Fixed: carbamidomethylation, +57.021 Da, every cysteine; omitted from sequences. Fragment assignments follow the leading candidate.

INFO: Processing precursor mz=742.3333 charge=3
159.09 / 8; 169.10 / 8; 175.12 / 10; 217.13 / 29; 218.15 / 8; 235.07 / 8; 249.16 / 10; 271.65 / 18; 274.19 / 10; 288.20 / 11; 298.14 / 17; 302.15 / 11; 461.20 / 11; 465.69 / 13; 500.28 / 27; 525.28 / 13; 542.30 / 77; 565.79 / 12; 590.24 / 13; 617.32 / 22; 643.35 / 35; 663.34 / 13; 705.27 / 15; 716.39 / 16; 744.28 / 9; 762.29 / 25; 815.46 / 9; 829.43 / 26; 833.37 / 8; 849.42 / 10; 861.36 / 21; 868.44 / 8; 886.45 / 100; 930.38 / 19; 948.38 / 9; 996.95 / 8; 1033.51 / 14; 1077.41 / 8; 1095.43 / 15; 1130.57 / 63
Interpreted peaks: y1+ (175.12) | y5+ (542.30) | y5++ (271.65) | y6+ (643.35) | y7+ (829.43) | y8+ (886.45) | y9+ (1033.51) | y10+ (1130.57) | y10++ (565.79) | b2+ (169.10) | b3+ (298.14) | b4+ (461.20) | b5+ (590.24) | b6+ (705.27) | b7+ (762.29) | b8+ (861.36) | b9+ (948.38) | b10+ (1095.43) | y5-NH3+ (525.28) | y8-H2O+ (868.44) | b7-H2O+ (744.28) | b9-H2O+ (930.38) | b10-H2O+ (1077.41) | a8+ (833.37) | internal SM[Oxidation] (235.07) | internal PFG (302.15) | Imm-W (159.09)
Likeliest peptide: PAEYEDGVSM[Oxidation]PFGWTPGVNR (confidence 0.99)
Theoretical neutral mass: 2223.9895 Da
Mass error: -5.1 ppm
Matched intensity: 76%
Bonds covered: 15 of 19
Protein match: Myeloperoxidase (Mpo, P11247)
Position in protein: 174-193
Species: Mus musculus
Observed mass: 2223.978 Da
Peptide ends: one end was not made by the enzyme

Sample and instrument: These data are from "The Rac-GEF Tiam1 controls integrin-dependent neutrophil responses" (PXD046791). The sample comes from Mus musculus. Sample details: material: neutrophils; treatment: fMLP; bait GST-Rac1-G15A; extract: GST-Rac1-G15A pull-down, high-pH reversed-phase fractions. Digestion enzyme: trypsin. The spectra come from Orbitrap Fusion Lumos, and fragmentation was by HCD.